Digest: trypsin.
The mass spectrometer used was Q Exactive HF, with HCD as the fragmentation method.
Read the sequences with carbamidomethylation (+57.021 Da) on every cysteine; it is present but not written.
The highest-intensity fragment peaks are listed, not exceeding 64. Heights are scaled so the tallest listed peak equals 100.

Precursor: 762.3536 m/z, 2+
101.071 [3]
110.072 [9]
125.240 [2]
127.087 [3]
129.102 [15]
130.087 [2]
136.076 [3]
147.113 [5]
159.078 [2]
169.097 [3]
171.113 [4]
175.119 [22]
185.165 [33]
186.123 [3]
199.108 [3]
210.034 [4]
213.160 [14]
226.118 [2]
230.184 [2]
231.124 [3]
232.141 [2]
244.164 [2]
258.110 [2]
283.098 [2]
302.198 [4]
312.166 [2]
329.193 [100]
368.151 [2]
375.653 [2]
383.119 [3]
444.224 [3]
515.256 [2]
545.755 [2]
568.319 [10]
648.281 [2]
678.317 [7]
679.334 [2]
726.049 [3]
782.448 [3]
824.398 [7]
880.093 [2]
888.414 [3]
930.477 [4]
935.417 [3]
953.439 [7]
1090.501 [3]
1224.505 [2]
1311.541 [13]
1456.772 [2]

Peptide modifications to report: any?
None to report.

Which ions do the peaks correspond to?
175.119 y1; 232.141 y2; 329.193 y3; 444.224 y4; 515.256 y5; 678.317 y6; 935.417 y8; 1224.505 y11; 1311.541 y12; 213.160 b2; 312.166 y3-NH3; 185.165 a2; 258.110 internal-EQ; 101.071 Q immonium; 136.076 Y immonium

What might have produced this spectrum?
- IVSSSDEQYADPGR, near certain, 99%

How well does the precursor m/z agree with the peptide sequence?
Expected m/z 762.3523; deviation +1.8 ppm.

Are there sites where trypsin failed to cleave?
Zero.